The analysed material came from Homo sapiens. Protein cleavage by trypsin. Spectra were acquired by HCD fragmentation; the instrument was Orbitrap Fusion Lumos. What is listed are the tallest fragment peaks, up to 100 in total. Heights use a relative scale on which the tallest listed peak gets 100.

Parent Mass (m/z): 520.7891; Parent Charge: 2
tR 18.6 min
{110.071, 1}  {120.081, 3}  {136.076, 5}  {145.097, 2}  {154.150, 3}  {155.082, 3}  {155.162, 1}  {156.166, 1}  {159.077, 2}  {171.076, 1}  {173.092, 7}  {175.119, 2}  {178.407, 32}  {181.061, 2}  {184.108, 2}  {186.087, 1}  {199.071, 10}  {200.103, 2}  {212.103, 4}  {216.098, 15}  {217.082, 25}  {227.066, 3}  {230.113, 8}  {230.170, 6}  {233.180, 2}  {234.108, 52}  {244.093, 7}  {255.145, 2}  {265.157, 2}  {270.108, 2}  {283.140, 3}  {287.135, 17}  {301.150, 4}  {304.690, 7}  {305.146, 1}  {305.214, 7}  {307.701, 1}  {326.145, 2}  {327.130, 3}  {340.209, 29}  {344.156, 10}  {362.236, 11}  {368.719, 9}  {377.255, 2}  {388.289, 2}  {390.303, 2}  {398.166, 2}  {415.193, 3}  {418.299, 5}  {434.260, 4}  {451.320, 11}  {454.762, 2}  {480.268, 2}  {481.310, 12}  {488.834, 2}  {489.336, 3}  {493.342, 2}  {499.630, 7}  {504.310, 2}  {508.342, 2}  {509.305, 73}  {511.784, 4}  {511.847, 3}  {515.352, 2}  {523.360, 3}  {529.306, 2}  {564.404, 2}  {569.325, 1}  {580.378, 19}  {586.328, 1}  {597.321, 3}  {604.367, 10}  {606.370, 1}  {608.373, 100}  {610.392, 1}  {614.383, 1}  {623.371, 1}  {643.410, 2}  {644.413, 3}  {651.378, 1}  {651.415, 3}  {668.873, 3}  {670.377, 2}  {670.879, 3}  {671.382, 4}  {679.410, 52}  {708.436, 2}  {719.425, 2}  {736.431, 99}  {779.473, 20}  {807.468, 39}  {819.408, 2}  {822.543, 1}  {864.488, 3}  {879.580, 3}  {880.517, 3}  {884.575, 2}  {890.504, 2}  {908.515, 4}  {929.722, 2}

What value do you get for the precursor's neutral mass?
A neutral mass of 1039.564 Da follows from (m/z − 1.00728) × 2.

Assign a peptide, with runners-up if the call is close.
[TMTpro]-GFVAGATN
Confidence: very strong, 99%

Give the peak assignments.
imm. F = 120.081 | int. AT-CO = 145.097 | int. AT-H2O = 155.082 | int. AT = 173.092 | int. AGA = 200.103 | int. GAT-H2O = 212.103 | y2-H2O = 216.098 | y2-NH3 = 217.082 | int. GAT = 230.113 | y2 = 234.108 | y3-H2O = 287.135 | int. AGAT = 301.150 | y3 = 305.146 | tag ion = 305.214 | y4-H2O = 344.156 | b1 = 362.236 | y5-H2O = 415.193 | a2 = 481.310 | b2 = 509.305 | precursor-H2O++ = 511.784 | a3 = 580.378 | b3 = 608.373 | a4 = 651.415 | b4 = 679.410 | a5 = 708.436 | b5 = 736.431 | a6 = 779.473 | b6 = 807.468 | a7 = 880.517 | b7-H2O = 890.504 | b7 = 908.515

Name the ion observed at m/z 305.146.
The ion y3 accounts for m/z 305.146: the last 3 residues (ATN), charge 1+.

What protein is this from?
Late secretory pathway protein AVL9 homolog (AVL9, Q8NBF6), residues 428 to 435.

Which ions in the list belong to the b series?
b1, b2, b3, b4, b5, b6 and b7.

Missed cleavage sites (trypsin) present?
There are none.